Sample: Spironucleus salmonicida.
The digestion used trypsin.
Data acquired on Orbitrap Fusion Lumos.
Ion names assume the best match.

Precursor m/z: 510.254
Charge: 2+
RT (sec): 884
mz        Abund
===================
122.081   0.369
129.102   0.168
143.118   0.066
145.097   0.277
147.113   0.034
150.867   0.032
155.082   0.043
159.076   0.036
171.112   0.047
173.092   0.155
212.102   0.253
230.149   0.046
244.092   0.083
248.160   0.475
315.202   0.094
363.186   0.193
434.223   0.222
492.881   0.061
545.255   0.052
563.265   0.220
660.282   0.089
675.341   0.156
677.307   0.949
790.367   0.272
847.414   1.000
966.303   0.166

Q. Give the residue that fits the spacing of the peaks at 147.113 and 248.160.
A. The spacing comes out at 101.047. That corresponds to threonine (T), residue mass 101.048.

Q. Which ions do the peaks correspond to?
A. 147.113 (y1 +K) | 248.160 (y2 +T) | 363.186 (y3 +D) | 434.223 (y4 +A) | 563.265 (y5 +E) | 677.307 (y6 +N) | 847.414 (y8 +GL) | 173.092 (b2 +AT) | 129.102 (y1-H2O) | 230.149 (y2-H2O) | 545.255 (y5-H2O) | 660.282 (y6-NH3) | 155.082 (b2-H2O) | 212.102 (b3-H2O) | 145.097 (a2) | 143.118 (GL-CO internal) | 159.076 (TG internal) | 171.112 (GL internal) | 244.092 (NE internal)

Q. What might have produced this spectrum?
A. ATGLNEADTK
Posterior probability: 99%

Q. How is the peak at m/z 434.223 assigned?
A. Ion y4 is the peak at m/z 434.223: the last 4 residues (ADTK), charge 1+.